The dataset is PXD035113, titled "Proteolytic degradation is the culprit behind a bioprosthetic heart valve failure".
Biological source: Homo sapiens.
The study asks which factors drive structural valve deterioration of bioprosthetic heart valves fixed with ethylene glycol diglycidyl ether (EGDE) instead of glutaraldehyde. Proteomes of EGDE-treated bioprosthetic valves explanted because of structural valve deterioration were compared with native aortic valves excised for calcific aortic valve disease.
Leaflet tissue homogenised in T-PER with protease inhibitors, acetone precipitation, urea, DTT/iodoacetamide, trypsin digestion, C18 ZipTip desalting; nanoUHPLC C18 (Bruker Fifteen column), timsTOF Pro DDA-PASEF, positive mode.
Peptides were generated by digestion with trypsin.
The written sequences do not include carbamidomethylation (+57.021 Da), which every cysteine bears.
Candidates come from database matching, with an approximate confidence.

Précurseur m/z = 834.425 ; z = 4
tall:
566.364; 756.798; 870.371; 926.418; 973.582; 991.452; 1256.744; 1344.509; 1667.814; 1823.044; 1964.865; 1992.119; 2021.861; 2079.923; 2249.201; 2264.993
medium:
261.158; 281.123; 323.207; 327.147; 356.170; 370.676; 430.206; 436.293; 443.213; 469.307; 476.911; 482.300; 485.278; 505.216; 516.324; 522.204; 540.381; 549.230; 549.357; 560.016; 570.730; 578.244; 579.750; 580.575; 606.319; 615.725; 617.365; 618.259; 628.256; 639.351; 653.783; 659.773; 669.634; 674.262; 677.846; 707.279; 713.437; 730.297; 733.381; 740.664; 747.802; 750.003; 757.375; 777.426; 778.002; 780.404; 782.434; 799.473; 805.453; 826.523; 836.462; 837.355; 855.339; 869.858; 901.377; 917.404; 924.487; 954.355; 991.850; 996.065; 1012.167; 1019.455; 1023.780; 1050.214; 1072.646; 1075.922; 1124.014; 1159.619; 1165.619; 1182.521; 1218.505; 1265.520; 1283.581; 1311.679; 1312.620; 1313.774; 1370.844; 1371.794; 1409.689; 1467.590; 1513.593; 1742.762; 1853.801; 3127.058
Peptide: CPTCPTCHK(+14.02)CPVPELLGGPSVFIFPPKPK (prob. 35%) / something else (prob. 65%)
Peaks accounted for: {"469.31": "y4", "566.36": "y5 +P", "713.44": "y6 +F", "826.52": "y7 +I", "973.58": "y8 +F", "1072.65": "y9 +V", "1256.74": "y11 +PS", "1313.77": "y12 +G", "1823.04": "y17", "707.28": "b11^2", "869.86": "b14^2 +VPE", "926.42": "b15^2 +L", "1964.87": "b16 +L", "747.80": "b12-H2O^2", "917.40": "b15-H2O^2", "323.21": "internal-PPK"}